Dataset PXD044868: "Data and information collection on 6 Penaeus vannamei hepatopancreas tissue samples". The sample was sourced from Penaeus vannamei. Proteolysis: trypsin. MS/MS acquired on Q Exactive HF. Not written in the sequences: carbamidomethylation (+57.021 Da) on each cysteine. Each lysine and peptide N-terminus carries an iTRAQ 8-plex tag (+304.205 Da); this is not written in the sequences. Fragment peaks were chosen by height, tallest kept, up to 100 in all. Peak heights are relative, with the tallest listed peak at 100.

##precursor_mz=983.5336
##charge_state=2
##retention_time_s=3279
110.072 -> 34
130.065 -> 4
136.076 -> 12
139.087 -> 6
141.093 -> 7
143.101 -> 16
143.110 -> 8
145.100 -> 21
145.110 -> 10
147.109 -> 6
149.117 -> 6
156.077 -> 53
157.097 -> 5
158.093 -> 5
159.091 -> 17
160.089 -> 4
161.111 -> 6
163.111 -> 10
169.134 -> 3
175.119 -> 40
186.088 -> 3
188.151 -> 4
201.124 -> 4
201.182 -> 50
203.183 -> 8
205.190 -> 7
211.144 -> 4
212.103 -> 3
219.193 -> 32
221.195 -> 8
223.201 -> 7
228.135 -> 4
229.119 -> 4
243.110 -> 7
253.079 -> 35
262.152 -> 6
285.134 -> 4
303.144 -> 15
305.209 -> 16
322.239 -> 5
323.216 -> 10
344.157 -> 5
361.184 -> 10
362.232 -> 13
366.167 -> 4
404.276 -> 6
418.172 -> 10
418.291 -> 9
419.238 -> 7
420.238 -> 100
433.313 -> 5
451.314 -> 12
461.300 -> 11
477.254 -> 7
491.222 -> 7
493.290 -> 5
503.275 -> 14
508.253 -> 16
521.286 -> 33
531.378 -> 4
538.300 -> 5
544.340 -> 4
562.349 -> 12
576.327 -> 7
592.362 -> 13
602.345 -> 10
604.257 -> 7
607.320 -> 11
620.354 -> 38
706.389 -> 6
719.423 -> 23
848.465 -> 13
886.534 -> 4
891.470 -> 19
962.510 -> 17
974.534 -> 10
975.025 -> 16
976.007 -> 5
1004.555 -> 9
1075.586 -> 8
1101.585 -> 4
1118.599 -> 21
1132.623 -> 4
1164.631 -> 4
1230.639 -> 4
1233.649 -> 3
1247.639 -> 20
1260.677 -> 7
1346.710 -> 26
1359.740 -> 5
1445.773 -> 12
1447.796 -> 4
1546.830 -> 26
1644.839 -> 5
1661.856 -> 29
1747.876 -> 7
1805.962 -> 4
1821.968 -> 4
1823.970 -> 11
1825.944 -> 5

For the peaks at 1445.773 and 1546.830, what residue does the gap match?
The gap comes to 101.057. The residue that fits is threonine (T), residue mass 101.048.

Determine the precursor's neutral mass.
That works out to 1965.053 Da: (m/z − 1.00728) × 2.

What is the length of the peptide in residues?
Residues: 15.

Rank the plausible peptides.
1. DTVVENLGQVVFGER 99%

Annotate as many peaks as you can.
175.119 -> y1 | 361.184 -> y3 | 508.253 -> y4 | 607.320 -> y5 | 706.389 -> y6 | 891.470 -> y8 | 1004.555 -> y9 | 1118.599 -> y10 | 1247.639 -> y11 | 1346.710 -> y12 | 1445.773 -> y13 | 1546.830 -> y14 | 420.238 -> b1 | 521.286 -> b2 | 620.354 -> b3 | 719.423 -> b4 | 848.465 -> b5 | 962.510 -> b6 | 1075.586 -> b7 | 1132.623 -> b8 | 1260.677 -> b9 | 1359.740 -> b10 | 158.093 -> y1-NH3 | 344.157 -> y3-NH3 | 491.222 -> y4-NH3 | 503.275 -> b2-H2O | 602.345 -> b3-H2O | 493.290 -> a2 | 592.362 -> a3 | 974.534 -> precursor-H2O^2 | 975.025 -> precursor-NH3^2 | 186.088 -> int GQ | 201.124 -> int TV | 228.135 -> int NL | 229.119 -> int VE

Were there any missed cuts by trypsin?
No missed sites.

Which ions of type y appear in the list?
y1, y3, y4, y5, y6, y8, y9, y10, y11, y12, y13 and y14.

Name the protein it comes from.
Transmembrane 9 superfamily member (C7M84_013573, A0A423SVY9), residues 101 to 115.